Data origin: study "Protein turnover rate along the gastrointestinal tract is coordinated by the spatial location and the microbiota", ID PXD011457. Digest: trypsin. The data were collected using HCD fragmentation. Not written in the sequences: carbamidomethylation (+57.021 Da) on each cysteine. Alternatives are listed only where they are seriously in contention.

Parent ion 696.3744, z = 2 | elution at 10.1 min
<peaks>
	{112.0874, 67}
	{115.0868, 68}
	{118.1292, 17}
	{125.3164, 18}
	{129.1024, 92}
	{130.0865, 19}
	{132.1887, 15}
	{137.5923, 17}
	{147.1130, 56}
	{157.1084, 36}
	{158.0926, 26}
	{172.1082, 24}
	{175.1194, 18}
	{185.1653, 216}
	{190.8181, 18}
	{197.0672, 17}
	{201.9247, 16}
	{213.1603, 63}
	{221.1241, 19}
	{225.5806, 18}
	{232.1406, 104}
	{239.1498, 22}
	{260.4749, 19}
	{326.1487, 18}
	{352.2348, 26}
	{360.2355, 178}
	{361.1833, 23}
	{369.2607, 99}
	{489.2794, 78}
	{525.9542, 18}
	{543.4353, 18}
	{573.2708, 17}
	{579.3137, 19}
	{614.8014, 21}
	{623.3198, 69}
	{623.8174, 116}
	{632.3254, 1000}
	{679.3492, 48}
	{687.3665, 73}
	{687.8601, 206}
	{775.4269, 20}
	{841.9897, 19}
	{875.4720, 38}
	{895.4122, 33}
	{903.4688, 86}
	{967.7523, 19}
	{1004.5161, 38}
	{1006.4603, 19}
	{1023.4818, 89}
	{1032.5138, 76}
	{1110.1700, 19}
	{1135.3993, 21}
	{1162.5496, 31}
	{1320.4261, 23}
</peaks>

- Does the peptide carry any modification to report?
  No modifications to list.

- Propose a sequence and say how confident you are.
  LVRQYNEEGRK [0.99]

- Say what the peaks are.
  m/z 112.0874: immonium R-NH3
m/z 129.1024: y1-H2O
m/z 130.0865: y1-NH3
m/z 147.1130: y1
m/z 185.1653: a2
m/z 213.1603: b2
m/z 352.2348: b3-NH3
m/z 360.2355: y3
m/z 369.2607: b3
m/z 489.2794: y4
m/z 614.8014: b10-NH3++
m/z 623.3198: b10++
m/z 687.3665: prec-H2O++
m/z 687.8601: prec-NH3++
m/z 875.4720: a7
m/z 903.4688: b7
m/z 1004.5161: a8
m/z 1006.4603: y8-NH3
m/z 1023.4818: y8
m/z 1032.5138: b8
m/z 1162.5496: y9-NH3

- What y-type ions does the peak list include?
  y1, y3, y4 and y8.

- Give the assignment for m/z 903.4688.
  The annotation at m/z 903.4688 is b7, which stands for the first 7 residues (LVRQYNE), charge 1+.

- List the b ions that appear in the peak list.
  b2, b3, b7, b8 and b10.